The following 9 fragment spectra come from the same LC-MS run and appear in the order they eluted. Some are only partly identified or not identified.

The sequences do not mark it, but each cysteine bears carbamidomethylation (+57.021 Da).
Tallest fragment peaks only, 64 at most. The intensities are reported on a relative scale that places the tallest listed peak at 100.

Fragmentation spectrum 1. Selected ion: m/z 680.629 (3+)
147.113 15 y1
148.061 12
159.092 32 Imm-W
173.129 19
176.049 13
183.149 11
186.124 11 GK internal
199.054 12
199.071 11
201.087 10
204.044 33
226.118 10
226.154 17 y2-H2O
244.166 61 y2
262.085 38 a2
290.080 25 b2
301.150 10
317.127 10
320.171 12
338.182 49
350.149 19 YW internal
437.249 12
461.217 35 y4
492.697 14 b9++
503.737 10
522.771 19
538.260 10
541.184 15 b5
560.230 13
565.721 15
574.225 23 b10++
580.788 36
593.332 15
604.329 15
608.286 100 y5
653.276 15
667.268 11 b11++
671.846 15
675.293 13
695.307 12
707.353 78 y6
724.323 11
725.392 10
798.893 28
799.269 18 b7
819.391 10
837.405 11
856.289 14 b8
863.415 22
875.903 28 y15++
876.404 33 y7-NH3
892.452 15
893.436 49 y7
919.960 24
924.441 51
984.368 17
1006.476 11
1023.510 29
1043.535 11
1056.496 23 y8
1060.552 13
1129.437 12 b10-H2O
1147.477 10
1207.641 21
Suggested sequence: CEGGHEEGKYWVFGCPK 0.75 / none of these 0.25

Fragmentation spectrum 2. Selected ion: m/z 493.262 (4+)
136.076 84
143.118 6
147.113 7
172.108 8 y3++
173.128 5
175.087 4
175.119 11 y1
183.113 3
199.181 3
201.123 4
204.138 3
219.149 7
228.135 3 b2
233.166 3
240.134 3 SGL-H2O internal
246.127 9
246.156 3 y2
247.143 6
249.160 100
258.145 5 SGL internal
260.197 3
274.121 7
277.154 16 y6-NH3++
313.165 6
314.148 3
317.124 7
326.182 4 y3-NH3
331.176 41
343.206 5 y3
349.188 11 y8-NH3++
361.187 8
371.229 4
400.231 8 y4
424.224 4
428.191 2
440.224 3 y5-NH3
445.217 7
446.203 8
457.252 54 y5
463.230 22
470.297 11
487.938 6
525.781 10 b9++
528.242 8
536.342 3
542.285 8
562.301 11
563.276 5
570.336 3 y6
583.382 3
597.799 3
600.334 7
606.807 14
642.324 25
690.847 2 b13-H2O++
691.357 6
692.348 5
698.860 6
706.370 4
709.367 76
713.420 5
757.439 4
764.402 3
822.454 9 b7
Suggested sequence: INKEHTVLDFGSGLGGPAR via the M+2 peak 0.98

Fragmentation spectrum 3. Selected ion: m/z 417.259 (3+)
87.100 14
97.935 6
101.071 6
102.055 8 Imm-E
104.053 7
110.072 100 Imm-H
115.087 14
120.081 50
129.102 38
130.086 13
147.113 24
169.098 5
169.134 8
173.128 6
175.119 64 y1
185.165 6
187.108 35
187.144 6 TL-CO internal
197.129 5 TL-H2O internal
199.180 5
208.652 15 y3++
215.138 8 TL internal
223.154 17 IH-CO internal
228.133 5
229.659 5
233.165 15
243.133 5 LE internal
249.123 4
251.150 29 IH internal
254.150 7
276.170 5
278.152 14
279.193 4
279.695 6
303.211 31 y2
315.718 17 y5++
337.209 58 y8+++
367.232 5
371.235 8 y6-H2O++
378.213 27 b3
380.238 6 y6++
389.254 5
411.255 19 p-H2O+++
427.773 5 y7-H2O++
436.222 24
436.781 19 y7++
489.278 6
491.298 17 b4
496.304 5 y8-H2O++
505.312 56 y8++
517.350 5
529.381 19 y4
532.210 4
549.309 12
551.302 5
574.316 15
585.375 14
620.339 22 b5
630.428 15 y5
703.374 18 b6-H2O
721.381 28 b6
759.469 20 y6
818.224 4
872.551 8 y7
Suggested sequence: [+27.9949]-VIHLETLLKR 0.80 / none of these 0.20

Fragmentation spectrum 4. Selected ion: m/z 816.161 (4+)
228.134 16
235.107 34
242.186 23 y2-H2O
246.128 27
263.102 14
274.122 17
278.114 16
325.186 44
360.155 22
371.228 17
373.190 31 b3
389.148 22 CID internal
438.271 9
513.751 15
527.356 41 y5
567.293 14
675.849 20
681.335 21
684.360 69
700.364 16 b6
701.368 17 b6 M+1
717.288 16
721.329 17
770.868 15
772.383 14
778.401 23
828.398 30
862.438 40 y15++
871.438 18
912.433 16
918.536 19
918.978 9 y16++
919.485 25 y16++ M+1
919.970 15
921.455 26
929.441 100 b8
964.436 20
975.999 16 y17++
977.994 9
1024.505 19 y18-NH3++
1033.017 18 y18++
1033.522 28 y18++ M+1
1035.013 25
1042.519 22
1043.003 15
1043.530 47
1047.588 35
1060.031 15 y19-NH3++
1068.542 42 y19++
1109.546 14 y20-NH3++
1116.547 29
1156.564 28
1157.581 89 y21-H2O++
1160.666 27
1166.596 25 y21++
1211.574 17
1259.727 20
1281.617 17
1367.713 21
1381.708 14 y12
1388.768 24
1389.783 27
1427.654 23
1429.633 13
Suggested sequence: VICIDVNDPVANNLNDIDDVEKHMPGLIK via the M+1 peak 0.90

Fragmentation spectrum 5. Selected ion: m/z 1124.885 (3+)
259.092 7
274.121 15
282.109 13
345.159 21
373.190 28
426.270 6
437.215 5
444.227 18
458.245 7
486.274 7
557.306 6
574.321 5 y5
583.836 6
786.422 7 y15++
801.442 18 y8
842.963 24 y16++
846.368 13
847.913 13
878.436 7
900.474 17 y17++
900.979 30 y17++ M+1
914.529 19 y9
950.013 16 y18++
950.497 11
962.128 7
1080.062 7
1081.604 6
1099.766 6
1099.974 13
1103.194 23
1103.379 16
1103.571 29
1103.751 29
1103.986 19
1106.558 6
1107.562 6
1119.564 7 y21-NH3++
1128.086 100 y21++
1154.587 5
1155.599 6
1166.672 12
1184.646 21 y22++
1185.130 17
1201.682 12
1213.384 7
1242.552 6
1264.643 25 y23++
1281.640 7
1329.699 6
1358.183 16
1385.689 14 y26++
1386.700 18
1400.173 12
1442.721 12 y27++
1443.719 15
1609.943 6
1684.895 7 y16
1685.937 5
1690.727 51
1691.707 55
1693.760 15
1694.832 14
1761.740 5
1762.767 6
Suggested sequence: EVEENGGQCLPCVVDIRDESAVLGAVQEAVK via the M+2 peak 0.85 / none of these 0.15

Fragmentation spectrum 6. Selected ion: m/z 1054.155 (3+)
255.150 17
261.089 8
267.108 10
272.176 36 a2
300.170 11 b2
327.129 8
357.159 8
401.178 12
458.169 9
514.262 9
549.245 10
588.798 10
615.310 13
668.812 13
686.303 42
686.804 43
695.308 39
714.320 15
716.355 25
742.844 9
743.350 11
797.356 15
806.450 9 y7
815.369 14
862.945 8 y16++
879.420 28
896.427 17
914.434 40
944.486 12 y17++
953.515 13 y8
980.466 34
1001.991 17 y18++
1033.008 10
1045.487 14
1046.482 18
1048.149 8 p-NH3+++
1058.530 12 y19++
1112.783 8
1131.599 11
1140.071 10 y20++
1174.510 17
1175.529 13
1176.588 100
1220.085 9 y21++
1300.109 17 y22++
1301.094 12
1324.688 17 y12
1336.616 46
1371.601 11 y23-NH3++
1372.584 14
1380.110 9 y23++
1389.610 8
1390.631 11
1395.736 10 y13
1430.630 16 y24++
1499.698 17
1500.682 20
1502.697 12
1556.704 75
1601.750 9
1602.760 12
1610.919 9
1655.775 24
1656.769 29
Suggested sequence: WLTCCCYLDYDTLAGADKFGNIFTVR via the M+1 peak 0.99

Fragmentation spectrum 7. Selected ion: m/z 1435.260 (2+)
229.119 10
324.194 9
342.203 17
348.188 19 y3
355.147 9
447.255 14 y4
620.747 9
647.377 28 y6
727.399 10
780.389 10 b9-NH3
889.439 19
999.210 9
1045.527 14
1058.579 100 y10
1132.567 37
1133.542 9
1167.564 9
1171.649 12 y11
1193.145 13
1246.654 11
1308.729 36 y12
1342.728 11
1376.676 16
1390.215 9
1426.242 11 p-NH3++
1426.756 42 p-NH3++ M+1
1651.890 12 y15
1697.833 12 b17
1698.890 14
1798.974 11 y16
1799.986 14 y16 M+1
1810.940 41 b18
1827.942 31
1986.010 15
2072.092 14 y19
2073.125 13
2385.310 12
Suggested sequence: GEGGAIVNVSSVFTELHLPNSISLVSNK via the M+1 peak 0.90

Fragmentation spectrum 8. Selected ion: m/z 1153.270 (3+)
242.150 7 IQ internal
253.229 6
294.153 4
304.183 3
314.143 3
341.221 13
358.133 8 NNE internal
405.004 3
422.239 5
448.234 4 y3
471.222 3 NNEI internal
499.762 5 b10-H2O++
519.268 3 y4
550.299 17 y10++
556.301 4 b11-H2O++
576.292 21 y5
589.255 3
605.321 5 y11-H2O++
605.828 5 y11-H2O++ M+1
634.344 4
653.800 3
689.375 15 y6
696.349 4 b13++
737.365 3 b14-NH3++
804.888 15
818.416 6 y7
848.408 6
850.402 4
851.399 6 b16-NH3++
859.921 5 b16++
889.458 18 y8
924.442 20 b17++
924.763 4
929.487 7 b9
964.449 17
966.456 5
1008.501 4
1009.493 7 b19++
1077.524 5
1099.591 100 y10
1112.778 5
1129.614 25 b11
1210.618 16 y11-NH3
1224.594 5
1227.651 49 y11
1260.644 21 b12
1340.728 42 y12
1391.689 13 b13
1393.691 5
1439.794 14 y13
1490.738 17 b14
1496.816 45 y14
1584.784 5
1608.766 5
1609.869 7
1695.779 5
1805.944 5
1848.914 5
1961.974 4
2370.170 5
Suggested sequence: ALRPTTSMASIMMVNNEIGVIQPIAELGALCR via the M+1 peak 0.99

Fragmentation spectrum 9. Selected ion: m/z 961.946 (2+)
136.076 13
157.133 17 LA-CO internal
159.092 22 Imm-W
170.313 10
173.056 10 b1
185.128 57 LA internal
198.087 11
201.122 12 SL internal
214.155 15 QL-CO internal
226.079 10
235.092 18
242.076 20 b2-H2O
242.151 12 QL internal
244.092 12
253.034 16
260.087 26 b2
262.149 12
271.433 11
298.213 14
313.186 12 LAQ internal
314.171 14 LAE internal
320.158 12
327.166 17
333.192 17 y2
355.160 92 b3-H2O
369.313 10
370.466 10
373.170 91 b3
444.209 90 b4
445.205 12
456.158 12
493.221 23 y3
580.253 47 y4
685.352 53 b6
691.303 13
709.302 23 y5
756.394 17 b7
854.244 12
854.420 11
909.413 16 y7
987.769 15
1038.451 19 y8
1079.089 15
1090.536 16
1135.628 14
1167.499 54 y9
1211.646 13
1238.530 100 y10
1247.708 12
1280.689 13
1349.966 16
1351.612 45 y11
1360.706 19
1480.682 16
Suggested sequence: [+43.0058]-ESLAQLAEESLESCWK 0.90

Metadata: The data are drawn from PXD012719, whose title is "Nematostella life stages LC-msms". The biological source of the sample is Nematostella vectensis. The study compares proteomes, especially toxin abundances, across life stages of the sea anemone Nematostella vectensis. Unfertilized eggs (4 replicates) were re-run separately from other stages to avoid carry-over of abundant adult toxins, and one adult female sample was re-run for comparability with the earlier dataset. Protease for the digest: trypsin. Peptides were fragmented with HCD and the spectra were recorded on Q Exactive.